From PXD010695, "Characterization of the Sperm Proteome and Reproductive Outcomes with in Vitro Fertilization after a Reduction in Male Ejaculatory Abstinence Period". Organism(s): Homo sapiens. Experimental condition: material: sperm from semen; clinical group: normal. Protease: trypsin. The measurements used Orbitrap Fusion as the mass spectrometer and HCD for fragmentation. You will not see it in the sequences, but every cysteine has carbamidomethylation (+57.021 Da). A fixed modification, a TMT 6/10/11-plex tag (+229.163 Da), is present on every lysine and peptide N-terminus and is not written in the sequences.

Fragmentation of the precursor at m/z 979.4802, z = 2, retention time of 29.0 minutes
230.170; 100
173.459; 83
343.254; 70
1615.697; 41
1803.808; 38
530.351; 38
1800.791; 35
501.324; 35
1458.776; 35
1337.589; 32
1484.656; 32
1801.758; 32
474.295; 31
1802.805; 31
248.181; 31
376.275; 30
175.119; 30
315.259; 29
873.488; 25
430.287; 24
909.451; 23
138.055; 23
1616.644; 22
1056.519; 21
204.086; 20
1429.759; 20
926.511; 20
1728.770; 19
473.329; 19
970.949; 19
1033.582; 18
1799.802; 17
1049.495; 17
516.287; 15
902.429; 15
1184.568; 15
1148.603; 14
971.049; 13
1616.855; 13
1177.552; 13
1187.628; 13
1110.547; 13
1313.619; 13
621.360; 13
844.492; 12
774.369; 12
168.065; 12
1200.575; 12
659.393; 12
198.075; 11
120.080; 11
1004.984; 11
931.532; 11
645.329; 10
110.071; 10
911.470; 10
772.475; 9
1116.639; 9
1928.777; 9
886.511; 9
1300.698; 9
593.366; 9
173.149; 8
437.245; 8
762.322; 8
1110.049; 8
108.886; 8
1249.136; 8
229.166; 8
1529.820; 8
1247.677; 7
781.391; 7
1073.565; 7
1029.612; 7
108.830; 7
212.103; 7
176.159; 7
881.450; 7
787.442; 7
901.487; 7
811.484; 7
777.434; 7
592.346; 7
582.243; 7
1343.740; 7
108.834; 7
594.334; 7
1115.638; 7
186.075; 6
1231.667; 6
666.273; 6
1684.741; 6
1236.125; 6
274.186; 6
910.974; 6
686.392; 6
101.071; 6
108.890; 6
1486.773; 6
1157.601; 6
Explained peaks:
101.07 immonium Q
120.08 immonium F
175.12 y1
230.17 whole tag
274.19 y2
315.26 a1
343.25 b1
474.30 b2
516.29 y4
593.37 a3
621.36 b3
645.33 y5
774.37 y6
781.39 b4
881.45 a5
902.43 y7
909.45 b5
970.95 parent-NH3²⁺
1049.50 y8
1056.52 b6
1177.55 y9
1184.57 b7
1313.62 b8
1337.59 y10
1484.66 y11
1615.70 y12
1684.74 b11
ID: LMFCQFQEEQNVR
Reliability: 0.99
Mods: only the fixed ones
Elemental formula: C82[13C]4H133N22[15N]O25S2
Precursor error: +3.5 ppm
Share of listed intensity explained: 36%
Bond coverage: 11 of 12
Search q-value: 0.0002
Protein match: Coiled-coil domain-containing protein 180 (CCDC180, Q9P1Z9)
Taxon: Homo sapiens
Measured neutral mass: 1956.946 Da
Order taken from the database: Q10-N11